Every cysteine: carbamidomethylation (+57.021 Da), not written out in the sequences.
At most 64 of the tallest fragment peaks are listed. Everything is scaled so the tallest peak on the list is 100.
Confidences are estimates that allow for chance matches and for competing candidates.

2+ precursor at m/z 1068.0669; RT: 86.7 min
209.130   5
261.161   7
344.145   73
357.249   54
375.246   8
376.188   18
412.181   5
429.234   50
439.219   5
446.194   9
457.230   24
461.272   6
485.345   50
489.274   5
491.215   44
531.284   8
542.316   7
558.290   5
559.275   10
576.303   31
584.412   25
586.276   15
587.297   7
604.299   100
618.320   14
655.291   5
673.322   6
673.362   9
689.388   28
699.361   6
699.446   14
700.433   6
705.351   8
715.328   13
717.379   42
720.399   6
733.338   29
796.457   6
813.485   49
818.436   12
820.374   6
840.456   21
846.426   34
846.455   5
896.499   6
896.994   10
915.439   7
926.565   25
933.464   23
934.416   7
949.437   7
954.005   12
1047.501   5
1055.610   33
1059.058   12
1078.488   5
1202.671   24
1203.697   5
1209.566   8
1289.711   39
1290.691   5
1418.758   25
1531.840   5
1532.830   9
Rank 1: LDDLFLESFEINDVKPLK (confidence 99%)
Modified residues: none
Monoisotopic mass: 2134.1198 Da
Precursor error: -0.3 ppm
Intensity explained: 77%
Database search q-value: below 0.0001
Peak labels:
261.161: LF internal
344.145: b3+
357.249: y3+
376.188: DLF internal
429.234: a4+
439.219: b4-H2O+
457.230: b4+
485.345: y4+
489.274: DLFL internal
491.215: DDLF internal
576.303: a5+
584.412: y5+
604.299: b5+
689.388: a6+
699.446: y6+
717.379: b6+
796.457: y7-NH3+
813.485: y7+
846.426: b7+
896.499: y15++
896.994: y15++ isotope
915.439: b8-H2O+
926.565: y8+
933.464: b8+
954.005: y16++
1055.610: y9+
1059.058: prec-H2O++
1202.671: y10+
1209.566: b10+
1289.711: y11+
1418.758: y12+
1531.840: y13+
1532.830: y13+ isotope

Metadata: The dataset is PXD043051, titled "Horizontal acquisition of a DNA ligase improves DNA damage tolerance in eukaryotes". Source species: Adineta vaga. Experimental condition: material: whole animal soluble protein extract. Digestion protease: trypsin. Instrument | timsTOF Pro.